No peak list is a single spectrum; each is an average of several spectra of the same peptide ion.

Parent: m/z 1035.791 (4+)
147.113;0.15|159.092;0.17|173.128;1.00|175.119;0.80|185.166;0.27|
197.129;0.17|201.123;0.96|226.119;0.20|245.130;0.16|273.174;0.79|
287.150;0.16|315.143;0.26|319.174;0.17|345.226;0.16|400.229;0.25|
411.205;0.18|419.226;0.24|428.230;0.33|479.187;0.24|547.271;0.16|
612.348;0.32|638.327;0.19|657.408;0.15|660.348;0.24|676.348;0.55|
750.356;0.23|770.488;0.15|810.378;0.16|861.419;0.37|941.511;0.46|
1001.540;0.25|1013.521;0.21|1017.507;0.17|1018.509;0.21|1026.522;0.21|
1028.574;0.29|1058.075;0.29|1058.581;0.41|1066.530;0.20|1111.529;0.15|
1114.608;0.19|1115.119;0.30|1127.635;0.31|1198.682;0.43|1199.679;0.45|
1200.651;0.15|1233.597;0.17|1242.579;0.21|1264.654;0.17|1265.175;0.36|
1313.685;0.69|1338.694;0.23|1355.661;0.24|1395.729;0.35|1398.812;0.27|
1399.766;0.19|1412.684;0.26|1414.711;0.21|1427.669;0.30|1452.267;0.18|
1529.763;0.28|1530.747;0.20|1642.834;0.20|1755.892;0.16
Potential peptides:
#1 E(-18.01)FTTWRAELDGKPVIVC(+57.02)STGIGGPSTSIAVEELAQLGIR (90%)
Modified residues: cyclisation to pyroglutamate on E1 and carbamidomethylation on C17
Matched intensity: 20%
Backbone bonds with an ion: 9 of 38
From protein: Uridine phosphorylase (udp, P12758)
Species: Escherichia coli
Residues whose order the peaks leave open: E1-V14, I15-T26, S27-I28, A34-L36, G37-I38
Fragment ions: immonium W = 159.092 | y1 = 175.119 | y3 = 345.226 | y6 = 657.408 | y7 = 770.488 | y9 = 1028.574 | y10 = 1127.635 | y11 = 1198.682 | y11 isotope = 1199.679 | y25 2+ = 1264.654 | y25 2+ isotope = 1265.175 | y13 = 1398.812

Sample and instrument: Biological source: Escherichia coli. MS2 fragmentation method: HCD.